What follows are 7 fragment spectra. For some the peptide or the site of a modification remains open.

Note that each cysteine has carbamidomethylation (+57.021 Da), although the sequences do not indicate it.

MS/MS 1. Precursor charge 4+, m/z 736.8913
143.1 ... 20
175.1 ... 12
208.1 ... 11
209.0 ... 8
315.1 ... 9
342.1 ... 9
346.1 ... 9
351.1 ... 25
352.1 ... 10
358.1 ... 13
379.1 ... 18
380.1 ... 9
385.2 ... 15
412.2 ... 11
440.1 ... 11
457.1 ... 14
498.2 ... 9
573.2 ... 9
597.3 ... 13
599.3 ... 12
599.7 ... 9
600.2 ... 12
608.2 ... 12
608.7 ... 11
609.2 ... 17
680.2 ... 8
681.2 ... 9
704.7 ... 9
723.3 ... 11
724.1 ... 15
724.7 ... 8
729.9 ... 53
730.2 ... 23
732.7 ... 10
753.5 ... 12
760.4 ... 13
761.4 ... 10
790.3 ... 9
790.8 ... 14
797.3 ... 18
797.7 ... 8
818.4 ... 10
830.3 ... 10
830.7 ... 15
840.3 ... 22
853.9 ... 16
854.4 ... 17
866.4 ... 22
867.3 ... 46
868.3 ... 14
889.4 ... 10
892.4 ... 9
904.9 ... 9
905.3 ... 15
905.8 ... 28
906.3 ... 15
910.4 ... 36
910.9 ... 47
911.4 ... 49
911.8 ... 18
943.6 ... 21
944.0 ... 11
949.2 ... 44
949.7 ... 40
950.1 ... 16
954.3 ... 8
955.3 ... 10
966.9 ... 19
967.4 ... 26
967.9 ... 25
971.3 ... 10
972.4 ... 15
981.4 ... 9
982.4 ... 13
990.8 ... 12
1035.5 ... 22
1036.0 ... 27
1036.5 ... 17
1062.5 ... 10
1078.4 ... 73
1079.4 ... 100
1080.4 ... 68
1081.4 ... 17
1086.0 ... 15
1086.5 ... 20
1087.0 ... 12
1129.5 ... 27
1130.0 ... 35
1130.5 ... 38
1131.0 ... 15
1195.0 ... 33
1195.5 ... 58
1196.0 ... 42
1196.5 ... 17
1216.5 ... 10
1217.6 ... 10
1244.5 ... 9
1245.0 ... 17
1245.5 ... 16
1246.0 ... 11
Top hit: VN[+0.9840]GGQVMSTHIIARPHENLEYVLPIR
Posterior probability: 90%
Matched peaks: 175.1 = y1, 385.2 = y3, 457.1 = b5, 498.2 = y4, 597.3 = y5, 760.4 = y6, 818.4 = y13(2+), 853.9 = y14(2+), 889.4 = y7, 910.4 = y15(2+), 949.2 = y25(3+), 1035.5 = y17(2+), 1130.0 = y19(2+), 1195.5 = y20(2+), 1245.5 = y10

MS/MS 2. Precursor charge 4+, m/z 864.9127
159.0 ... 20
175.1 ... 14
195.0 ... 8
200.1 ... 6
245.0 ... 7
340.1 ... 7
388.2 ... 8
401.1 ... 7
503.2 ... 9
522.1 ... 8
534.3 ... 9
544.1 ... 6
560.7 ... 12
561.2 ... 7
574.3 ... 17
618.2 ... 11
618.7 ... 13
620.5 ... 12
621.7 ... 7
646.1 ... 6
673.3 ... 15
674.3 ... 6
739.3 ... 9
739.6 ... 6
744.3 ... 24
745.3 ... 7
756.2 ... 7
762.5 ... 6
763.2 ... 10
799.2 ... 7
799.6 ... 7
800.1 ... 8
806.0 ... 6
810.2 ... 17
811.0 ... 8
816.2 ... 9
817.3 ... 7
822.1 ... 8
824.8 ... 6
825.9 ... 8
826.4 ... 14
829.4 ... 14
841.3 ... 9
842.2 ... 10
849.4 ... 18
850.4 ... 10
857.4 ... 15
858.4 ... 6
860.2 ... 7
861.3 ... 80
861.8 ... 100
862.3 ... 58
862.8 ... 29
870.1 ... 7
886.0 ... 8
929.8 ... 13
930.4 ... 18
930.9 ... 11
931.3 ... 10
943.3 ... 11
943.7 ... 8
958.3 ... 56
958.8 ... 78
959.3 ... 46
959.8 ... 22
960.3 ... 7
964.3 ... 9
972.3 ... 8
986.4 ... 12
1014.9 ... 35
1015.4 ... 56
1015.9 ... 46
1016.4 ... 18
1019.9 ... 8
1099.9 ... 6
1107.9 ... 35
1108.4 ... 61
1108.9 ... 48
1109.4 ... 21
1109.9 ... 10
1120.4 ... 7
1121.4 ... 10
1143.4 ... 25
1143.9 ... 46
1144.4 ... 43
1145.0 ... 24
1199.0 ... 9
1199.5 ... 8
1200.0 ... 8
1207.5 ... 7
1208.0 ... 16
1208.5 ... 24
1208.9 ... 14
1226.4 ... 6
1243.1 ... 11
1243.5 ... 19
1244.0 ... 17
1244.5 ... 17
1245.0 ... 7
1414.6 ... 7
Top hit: VGPM[+15.9949]NN[+0.9840]GDGLAQAWLGHPIFEDRDGEELFVR
Posterior probability: 60%
Other possibilities: VGPM[+15.9949]NNGDGLAQ[+0.9840]AWLGHPIFEDRDGEELFVR (10%); VGPM[+15.9949]N[+0.9840]NGDGLAQAWLGHPIFEDRDGEELFVR (10%)
Localization is not certain.
Matched peaks, taking the likeliest candidate: 159.0 = imm. W, 175.1 = y1, 401.1 = b4, 534.3 = y4, 620.5 = y15(3+), 739.3 = y18(3+), 762.5 = b15-18(2+), 800.1 = b16(2+), 829.4 = y21(3+), 841.3 = b9-18, 849.4 = y7, 850.4 = y7 iso1, 861.8 = y14(2+), 886.0 = y23(3+), 930.4 = y15(2+), 943.3 = y25(3+), 958.8 = y16(2+), 964.3 = y8 or b19-18(2+), 972.3 = b10, 1015.4 = y17(2+), 1108.4 = y18(2+), 1120.4 = y9, 1143.9 = y19(2+), 1208.0 = y20(2+), 1243.5 = y21(2+)

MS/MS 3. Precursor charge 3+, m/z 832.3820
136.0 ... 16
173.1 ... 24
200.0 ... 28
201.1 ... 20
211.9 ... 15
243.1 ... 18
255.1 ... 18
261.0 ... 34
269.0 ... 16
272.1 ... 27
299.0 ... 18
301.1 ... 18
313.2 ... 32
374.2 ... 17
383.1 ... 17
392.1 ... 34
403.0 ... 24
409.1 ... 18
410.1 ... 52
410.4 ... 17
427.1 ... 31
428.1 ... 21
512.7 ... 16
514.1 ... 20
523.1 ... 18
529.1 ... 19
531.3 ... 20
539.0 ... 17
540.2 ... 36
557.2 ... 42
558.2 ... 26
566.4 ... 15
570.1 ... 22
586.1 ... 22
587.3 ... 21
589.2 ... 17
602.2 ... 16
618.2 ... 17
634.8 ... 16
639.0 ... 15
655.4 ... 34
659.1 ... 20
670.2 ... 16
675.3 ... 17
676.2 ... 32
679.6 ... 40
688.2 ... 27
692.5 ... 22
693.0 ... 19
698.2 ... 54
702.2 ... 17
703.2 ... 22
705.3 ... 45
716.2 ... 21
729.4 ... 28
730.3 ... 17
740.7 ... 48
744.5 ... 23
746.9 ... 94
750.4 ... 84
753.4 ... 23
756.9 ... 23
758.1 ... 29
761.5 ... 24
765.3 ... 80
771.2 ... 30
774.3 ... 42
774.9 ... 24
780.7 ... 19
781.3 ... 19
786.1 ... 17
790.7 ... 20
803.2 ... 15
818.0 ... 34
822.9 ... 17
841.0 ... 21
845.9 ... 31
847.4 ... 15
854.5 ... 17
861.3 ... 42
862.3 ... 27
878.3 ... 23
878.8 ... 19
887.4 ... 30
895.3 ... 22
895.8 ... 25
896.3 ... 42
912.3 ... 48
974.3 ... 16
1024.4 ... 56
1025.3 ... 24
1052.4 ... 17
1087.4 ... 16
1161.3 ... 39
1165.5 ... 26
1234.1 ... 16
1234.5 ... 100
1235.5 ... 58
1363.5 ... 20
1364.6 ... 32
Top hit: N[+0.9840]GNGTIFPNSEEPIYGTHYMPR
Posterior probability: 80%
Other possibilities: NGN[+0.9840]GTIFPNSEEPIYGTHYMPR (15%)
Localization is not certain.
Matched peaks, taking the likeliest candidate: 136.0 = imm. Y, 173.1 = b2, 255.1 = y2-17, 269.0 = b3-18, 272.1 = y2, 403.0 = y3, 427.1 = b5-18, 540.2 = b6-18, 679.6 = b13(2+), 688.2 = b7-17, 703.2 = y5, 705.3 = b7, 746.9 = y12(2+), 790.7 = y13(2+), 818.0 = b15(2+), 847.4 = y14(2+), 861.3 = y7, 862.3 = y7 iso1, 896.3 = y15(2+), 1024.4 = y8, 1025.3 = y8 iso1, 1161.3 = b21(2+), 1234.5 = y10, 1235.5 = y10 iso1, 1363.5 = y11

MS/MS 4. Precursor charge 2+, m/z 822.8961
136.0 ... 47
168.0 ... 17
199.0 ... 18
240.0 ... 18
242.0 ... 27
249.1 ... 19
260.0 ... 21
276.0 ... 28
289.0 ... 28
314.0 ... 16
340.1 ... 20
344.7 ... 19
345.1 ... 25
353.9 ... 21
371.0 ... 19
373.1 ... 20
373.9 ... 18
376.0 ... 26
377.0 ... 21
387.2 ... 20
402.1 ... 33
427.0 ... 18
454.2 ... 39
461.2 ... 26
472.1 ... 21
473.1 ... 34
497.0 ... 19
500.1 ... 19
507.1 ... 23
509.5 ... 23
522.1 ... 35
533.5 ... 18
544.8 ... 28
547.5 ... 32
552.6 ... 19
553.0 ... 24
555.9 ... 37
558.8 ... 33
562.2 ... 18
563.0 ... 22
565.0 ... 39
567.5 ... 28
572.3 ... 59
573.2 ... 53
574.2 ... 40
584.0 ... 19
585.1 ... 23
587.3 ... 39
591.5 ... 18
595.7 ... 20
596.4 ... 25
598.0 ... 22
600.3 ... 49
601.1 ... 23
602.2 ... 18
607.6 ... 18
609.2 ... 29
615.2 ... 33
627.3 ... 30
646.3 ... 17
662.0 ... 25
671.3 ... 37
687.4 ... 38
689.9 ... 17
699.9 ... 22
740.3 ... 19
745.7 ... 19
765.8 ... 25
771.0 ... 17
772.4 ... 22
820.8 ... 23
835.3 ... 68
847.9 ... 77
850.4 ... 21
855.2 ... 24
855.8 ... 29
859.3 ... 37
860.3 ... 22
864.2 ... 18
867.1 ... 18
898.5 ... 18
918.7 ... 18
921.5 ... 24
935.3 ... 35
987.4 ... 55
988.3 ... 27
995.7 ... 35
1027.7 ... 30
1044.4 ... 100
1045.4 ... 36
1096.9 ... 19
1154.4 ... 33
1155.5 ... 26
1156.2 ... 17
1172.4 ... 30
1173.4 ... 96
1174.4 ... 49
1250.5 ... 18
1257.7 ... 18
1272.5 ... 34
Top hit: GSDLVQ[+0.9840]GGAGDDVALGGR
Posterior probability: 90%
Matched peaks: 242.0 = b3-18, 260.0 = b3, 289.0 = y3, 345.1 = a4, 373.1 = b4, 402.1 = y4, 454.2 = b5-18, 472.1 = b5, 473.1 = y5, 572.3 = y6, 587.3 = y13(2+), 687.4 = y7, 859.3 = y9, 860.3 = y9 iso1, 987.4 = y11, 988.3 = y11 iso1, 1044.4 = y12, 1045.4 = y12 iso1, 1154.4 = b13-18, 1155.5 = b13-18 iso1, 1172.4 = b13, 1173.4 = y13, 1174.4 = y13 iso1, 1272.5 = y14

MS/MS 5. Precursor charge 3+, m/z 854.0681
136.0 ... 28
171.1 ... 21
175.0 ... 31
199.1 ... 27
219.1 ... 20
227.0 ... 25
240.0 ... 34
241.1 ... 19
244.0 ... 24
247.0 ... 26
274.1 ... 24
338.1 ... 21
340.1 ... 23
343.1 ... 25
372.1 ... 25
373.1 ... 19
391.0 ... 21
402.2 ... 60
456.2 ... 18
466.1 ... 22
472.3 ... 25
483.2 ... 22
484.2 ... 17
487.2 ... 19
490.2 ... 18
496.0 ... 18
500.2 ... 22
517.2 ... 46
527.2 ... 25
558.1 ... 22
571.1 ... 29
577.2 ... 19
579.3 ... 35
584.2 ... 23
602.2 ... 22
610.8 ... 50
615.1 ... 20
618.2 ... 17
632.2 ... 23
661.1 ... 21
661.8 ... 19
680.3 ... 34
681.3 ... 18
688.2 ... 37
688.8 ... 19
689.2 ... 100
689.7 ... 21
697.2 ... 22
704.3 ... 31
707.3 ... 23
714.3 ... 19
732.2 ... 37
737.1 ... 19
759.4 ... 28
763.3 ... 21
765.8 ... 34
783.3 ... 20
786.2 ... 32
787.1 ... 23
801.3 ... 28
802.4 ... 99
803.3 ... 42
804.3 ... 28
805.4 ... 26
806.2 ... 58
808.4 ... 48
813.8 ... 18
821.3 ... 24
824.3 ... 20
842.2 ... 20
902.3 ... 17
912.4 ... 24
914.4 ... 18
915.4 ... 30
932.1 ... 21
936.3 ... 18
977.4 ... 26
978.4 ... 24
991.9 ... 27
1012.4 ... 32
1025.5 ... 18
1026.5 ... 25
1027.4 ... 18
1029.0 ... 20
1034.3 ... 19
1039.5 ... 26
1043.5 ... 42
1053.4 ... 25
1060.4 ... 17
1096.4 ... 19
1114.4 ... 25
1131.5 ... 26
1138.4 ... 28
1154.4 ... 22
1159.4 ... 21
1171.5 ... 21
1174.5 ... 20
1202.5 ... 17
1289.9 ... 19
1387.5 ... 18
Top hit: NEAGQDVSVTCEVQQLLGDN[+0.9840]QVR
Posterior probability: 90%
Other possibilities: NEAGQDVSVTCEVQQLLGDNQ[+0.9840]VR (10%)
Localization is not certain.
Matched peaks, taking the likeliest candidate: 175.0 = y1, 227.0 = b2-17, 244.0 = b2, 274.1 = y2, 372.1 = b4, 402.2 = y3, 500.2 = b5, 517.2 = y4, 632.2 = y5, 689.2 = y6, 697.2 = b7-17, 714.3 = b7, 759.4 = b14(2+), 801.3 = b8, 802.4 = y7, 803.3 = y7 iso1, 915.4 = y8, 936.3 = b17(2+), 1025.5 = y9-18, 1043.5 = y9, 1171.5 = y10

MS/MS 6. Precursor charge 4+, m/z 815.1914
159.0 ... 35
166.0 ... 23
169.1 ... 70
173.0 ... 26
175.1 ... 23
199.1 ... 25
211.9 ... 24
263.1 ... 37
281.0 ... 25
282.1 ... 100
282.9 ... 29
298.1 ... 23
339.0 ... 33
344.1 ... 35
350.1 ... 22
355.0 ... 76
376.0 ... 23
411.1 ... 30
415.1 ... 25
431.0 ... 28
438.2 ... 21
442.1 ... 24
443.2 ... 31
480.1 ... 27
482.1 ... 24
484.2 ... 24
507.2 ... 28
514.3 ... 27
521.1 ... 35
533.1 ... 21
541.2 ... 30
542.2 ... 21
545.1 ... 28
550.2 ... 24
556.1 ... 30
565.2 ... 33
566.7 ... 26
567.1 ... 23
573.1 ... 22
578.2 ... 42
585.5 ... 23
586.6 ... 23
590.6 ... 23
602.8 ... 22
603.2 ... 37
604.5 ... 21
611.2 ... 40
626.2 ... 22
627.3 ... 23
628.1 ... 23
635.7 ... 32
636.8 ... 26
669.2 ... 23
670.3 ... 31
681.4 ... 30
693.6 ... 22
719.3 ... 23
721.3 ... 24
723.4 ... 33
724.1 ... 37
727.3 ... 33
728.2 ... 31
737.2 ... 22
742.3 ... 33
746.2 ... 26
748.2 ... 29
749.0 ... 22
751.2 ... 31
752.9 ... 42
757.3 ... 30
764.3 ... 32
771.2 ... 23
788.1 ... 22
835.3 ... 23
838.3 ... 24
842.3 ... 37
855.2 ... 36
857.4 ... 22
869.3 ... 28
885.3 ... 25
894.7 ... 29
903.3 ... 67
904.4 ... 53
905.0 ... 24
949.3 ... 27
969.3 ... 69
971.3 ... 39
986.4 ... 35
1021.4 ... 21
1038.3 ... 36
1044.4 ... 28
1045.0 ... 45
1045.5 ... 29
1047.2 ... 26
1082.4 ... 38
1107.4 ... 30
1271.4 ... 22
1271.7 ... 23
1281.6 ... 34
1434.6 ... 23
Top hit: NGATQTLTVIGLPAIPALAEELINNDSHQVR as its M+2 isotope
Posterior probability: 85%
Matched peaks: 175.1 = y1, 344.1 = b4, 521.1 = y4-18, 573.1 = b6, 602.8 = y16(3+), 626.2 = y5, 669.2 = b7-17 or b14(2+), 727.3 = y12(2+), 838.3 = y7-17, 855.2 = y7 or y15(2+), 857.4 = b18-18(2+) or y24(3+), 869.3 = b9-17, 903.3 = y16(2+), 969.3 = y8, 1044.4 = y19(2+), 1082.4 = y9

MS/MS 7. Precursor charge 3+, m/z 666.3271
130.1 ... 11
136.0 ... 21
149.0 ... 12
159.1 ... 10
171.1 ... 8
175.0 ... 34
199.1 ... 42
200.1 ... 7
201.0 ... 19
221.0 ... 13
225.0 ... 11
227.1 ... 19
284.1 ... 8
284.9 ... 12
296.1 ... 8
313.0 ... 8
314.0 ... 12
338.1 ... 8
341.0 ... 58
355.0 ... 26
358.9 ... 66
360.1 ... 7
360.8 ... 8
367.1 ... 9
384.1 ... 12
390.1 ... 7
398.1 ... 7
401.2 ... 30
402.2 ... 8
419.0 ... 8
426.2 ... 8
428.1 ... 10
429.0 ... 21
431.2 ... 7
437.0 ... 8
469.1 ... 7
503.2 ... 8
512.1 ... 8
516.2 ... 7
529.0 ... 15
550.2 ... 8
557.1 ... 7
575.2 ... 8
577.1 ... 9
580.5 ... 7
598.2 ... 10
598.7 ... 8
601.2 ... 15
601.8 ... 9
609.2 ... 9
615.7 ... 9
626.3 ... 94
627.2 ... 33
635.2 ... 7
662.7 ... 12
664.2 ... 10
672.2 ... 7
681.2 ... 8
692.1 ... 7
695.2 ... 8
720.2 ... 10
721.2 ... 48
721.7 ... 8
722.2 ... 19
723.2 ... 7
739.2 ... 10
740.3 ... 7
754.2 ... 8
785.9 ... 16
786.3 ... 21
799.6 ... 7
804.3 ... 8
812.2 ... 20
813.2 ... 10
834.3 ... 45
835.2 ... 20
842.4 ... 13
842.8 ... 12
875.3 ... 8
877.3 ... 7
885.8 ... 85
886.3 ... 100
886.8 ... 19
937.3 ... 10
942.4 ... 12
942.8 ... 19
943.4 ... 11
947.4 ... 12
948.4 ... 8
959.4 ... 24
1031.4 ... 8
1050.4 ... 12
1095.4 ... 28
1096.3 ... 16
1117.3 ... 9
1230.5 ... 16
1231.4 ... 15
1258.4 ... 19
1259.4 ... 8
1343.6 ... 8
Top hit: ILSLMDEVDGYIPQPER plus a sodium ion in place of a proton (+21.982 Da), site not determined
Posterior probability: 90%
Matched peaks: 136.0 = imm. Y, 175.0 = y1, 199.1 = a2, 201.0 = y3(2+), 227.1 = b2, 296.1 = b3-18, 384.1 = y3-17, 401.2 = y3, 402.2 = y3 iso1, 512.1 = y4-17, 529.0 = y4, 598.2 = y10(2+), 609.2 = y5-17, 626.3 = y5, 627.2 = y5 iso1, 662.7 = y11(2+), 720.2 = y12(2+), 739.2 = y6, 786.3 = y13(2+), 842.4 = y14(2+), 886.3 = y15(2+), 942.8 = y16(2+), 959.4 = y8, 1095.4 = b10, 1258.4 = b11, 1259.4 = b11 iso1

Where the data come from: Taxonomy: Trichodesmium erythraeum IMS101. Trichodesmium erythraeum IMS101 was grown under replete, iron-limited, phosphorus-limited and Fe/P co-limited conditions. Cell lines had been selected under 380 or 750 ppm CO2 for about 7 years. The study compares label-free proteomes across nutrient and CO2 treatments with three biological replicates each. The sample: strain: IMS101. enzyme=trypsin. The instrument was Orbitrap Fusion. Fragment m/z values are accurate only to about 0.5.